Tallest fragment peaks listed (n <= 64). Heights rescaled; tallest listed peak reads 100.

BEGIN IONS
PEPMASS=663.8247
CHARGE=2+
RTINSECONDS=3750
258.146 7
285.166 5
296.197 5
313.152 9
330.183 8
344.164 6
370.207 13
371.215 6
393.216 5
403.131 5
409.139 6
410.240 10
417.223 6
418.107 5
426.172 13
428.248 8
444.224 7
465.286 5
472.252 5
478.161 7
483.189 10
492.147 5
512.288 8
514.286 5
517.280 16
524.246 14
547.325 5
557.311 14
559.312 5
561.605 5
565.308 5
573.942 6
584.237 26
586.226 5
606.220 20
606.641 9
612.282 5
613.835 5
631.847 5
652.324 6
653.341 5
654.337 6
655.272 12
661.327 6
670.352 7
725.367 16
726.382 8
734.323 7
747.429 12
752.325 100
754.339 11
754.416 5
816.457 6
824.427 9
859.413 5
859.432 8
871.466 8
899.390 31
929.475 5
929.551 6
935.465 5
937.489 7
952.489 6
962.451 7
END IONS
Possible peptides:
#1 LNISFPATGC(+47.98)QK 0.90
Formula: C56H91N15O20S | Cleavages seen: 6 of 11 | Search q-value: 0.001 | Species: Homo sapiens | Order not fixed by the main ion series: L1-S4, C10-K12
Fragment matches: 752.33: y7, 899.39: y8, 584.24: y5, 606.22: int. PATGC(+47.98)Q, 557.31: b5-H2O, 426.17: y3, 655.27: y6, 483.19: y4, 410.24: b4-H2O, 726.38: b7-NH3, 428.25: b4, 478.16: int. PATGC(+47.98), 734.32: y7-H2O, 258.15: y2-NH3, 409.14: y3-NH3

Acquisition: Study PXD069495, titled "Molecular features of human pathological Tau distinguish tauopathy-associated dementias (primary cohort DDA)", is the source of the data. Source organism: Homo sapiens. Recorded for this sample: material: cerebral cortex; clinical group: chronic traumatic encephalopathy; extract: sarkosyl-insoluble fraction. Digest: trypsin. The instrument was timsTOF Pro.